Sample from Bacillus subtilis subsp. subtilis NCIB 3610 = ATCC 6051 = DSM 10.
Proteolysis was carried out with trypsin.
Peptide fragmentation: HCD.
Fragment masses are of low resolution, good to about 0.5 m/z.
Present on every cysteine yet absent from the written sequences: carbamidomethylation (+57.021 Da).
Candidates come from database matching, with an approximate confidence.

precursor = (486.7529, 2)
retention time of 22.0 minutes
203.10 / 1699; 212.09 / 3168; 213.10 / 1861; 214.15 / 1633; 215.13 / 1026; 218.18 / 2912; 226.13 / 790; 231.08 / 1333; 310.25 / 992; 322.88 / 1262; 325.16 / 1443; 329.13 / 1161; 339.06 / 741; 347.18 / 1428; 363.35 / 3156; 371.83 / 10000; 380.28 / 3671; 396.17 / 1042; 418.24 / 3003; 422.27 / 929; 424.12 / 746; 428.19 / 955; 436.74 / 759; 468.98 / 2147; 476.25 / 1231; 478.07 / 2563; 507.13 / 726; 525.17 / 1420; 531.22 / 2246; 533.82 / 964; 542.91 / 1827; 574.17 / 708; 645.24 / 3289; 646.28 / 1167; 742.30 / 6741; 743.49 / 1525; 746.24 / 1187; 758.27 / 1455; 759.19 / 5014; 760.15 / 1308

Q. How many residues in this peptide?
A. Residue count: 9.

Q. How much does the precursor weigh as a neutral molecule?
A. Neutral mass: 971.491 Da; formula: (m/z − 1.00728) × 2.

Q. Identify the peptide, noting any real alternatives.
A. ETPNLAEAK (prob. 99%)

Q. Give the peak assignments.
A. a2 203.10; y2 218.18; b2 231.08; y3-H2O 329.13; y3 347.18; y7++ 371.83; y4 418.24; y8++ 422.27; b4-H2O 424.12; y5 531.22; y6 645.24; y6 M+1 646.28; y7 742.30; y7 M+1 743.49

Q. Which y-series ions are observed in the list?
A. y2, y3, y4, y5, y6, y7 and y8.

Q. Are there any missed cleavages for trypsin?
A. None.

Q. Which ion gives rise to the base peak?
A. The m/z 371.83 peak is y7++, meaning the last 7 residues (PNLAEAK), charge 2+.